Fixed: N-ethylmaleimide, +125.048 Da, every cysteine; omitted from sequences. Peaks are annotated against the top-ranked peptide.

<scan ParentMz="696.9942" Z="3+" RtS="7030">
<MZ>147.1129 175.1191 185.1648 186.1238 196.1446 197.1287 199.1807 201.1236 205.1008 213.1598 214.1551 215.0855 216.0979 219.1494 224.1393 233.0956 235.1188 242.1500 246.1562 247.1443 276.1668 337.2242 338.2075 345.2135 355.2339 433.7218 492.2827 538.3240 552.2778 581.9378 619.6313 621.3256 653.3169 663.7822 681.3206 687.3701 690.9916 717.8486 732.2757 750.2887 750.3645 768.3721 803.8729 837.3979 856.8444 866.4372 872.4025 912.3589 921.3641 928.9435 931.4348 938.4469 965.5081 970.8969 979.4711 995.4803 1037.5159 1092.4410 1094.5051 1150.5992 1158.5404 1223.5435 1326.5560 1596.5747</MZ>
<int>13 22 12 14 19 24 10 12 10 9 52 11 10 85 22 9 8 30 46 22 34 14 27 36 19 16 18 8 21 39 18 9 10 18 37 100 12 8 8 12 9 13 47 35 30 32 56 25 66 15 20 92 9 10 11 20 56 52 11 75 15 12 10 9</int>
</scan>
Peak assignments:
y1 175.12
y2 276.17
y4 552.28
y5 681.32
y7 866.44
y7++ 433.72
y8 995.48
y9 1158.54
y11++ 717.85
y13++ 803.87
y14++ 872.40
y14+++ 581.94
y15++ 928.94
y15+++ 619.63
y16++ 979.47
y16+++ 653.32
b2 233.10
b7 768.37
b8 931.43
b9 1094.51
b10 1223.54
b2-H2O 215.09
b7-H2O 750.36
a2 205.10
parent-H2O+++ 690.99
Possible sequences:
* MTIHGDLYYEGKEFETR: 99%
Chemical formula: C93H137N23O30S; Calculated mass: 2087.9622 Da; Matched intensity: 31%; Bond coverage: 13 of 16; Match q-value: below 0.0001; Measured neutral mass: 2087.961 Da; Stretches of unproven order: G5-D6, G11-K12, F14-E15
Probable co-eluting peptide: QIIVTSEEFPTK/2 at m/z 696.37, with y1 147.11, b2 242.15, y3 345.21, b3 355.23, y4 492.28, y5 621.33, y7 837.40, y8 938.45, y9 1037.52, y10 1150.60

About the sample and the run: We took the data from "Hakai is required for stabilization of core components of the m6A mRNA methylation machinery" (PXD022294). Sampled organism(s): Drosophila melanogaster. The sample: strain: S2R+; material: cells; genotype: control knockdown (lacZ dsRNA). Enzyme used for proteolysis: trypsin. How were the spectra acquired? On Q Exactive Plus, using HCD.